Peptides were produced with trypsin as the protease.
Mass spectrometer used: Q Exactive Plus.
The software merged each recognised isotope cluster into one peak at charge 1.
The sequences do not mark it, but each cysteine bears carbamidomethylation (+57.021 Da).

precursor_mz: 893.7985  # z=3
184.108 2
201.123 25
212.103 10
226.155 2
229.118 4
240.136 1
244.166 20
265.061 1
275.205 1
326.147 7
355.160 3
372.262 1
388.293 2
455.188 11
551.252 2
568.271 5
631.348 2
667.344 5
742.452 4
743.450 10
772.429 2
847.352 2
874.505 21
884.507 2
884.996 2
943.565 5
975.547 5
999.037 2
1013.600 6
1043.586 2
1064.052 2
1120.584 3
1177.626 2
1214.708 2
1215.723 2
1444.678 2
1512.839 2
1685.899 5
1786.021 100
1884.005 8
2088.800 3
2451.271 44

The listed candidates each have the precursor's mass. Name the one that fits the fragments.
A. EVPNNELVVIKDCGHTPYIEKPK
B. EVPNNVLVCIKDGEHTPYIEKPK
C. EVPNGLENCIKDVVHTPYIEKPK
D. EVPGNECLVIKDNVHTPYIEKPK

Choice A, EVPNNELVVIKDCGHTPYIEKPK.

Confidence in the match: 99%
Ion assignments: 244.166 y2 | 372.262 y3 | 874.505 y7 | 975.547 y8 | 1444.678 y12 | 1685.899 y14 | 1884.005 y16 | 999.037 y17++ | 1120.584 y19++ | 1177.626 y20++ | 2451.271 y21 | 229.118 b2 | 226.155 y2-H2O | 667.344 b12-NH3++ | 201.123 a2 | 184.108 internal PN-CO | 212.103 internal PN | 326.147 internal PNN | 455.188 internal PNNE | 568.271 internal PNNEL | 631.348 internal PYIEK